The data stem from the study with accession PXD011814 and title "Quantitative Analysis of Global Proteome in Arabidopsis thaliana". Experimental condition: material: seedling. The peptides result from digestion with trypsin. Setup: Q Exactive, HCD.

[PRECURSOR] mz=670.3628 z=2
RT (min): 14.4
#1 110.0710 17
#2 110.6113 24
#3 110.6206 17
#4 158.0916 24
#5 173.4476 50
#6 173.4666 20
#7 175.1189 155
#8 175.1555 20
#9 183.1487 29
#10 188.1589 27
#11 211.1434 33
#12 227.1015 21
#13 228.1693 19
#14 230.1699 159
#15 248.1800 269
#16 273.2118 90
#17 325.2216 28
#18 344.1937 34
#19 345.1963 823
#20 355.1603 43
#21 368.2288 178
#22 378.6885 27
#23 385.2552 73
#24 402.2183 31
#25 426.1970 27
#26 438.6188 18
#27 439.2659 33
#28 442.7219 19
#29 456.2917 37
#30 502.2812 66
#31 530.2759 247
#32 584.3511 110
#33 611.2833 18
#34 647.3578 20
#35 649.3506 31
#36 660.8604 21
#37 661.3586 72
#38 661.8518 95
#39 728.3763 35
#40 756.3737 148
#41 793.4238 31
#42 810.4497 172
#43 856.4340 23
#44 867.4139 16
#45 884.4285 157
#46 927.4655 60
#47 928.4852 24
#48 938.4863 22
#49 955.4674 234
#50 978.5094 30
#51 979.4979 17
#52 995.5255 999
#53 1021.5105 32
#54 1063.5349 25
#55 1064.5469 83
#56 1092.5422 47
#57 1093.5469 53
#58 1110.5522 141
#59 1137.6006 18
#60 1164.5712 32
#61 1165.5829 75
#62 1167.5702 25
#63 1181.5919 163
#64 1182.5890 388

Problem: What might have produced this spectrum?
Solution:
1. [+229.1629]-N[+0.9840]GQPEQAPLR (0.99)

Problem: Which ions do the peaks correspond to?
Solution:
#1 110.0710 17 ?
#2 110.6113 24 ?
#3 110.6206 17 ?
#4 158.0916 24 y1-NH3
#5 173.4476 50 ?
#6 173.4666 20 ?
#7 175.1189 155 y1
#8 175.1555 20 ?
#9 183.1487 29 PL-CO internal
#10 188.1589 27 ?
#11 211.1434 33 PL internal
#12 227.1015 21 PE internal
#13 228.1693 19 ?
#14 230.1699 159 whole tag
#15 248.1800 269 ?
#16 273.2118 90 ?
#17 325.2216 28 ?
#18 344.1937 34 ?
#19 345.1963 823 b1
#20 355.1603 43 QPE internal
#21 368.2288 178 y3-NH3
#22 378.6885 27 ?
#23 385.2552 73 y3
#24 402.2183 31 b2
#25 426.1970 27 PEQA internal
#26 438.6188 18 ?
#27 439.2659 33 y4-NH3
#28 442.7219 19 ?
#29 456.2917 37 y4
#30 502.2812 66 a3
#31 530.2759 247 b3
#32 584.3511 110 y5
#33 611.2833 18 ?
#34 647.3578 20 ?
#35 649.3506 31 ?
#36 660.8604 21 ?
#37 661.3586 72 precursor-H2O++
#38 661.8518 95 precursor-NH3++
#39 728.3763 35 a5
#40 756.3737 148 b5
#41 793.4238 31 y7-NH3
#42 810.4497 172 y7
#43 856.4340 23 a6
#44 867.4139 16 ?
#45 884.4285 157 b6
#46 927.4655 60 ?
#47 928.4852 24 ?
#48 938.4863 22 ?
#49 955.4674 234 b7
#50 978.5094 30 ?
#51 979.4979 17 ?
#52 995.5255 999 y9
#53 1021.5105 32 ?
#54 1063.5349 25 ?
#55 1064.5469 83 ?
#56 1092.5422 47 ?
#57 1093.5469 53 ?
#58 1110.5522 141 ?
#59 1137.6006 18 ?
#60 1164.5712 32 ?
#61 1165.5829 75 ?
#62 1167.5702 25 ?
#63 1181.5919 163 ?
#64 1182.5890 388 ?

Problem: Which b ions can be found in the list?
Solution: b1, b2, b3, b5, b6 and b7.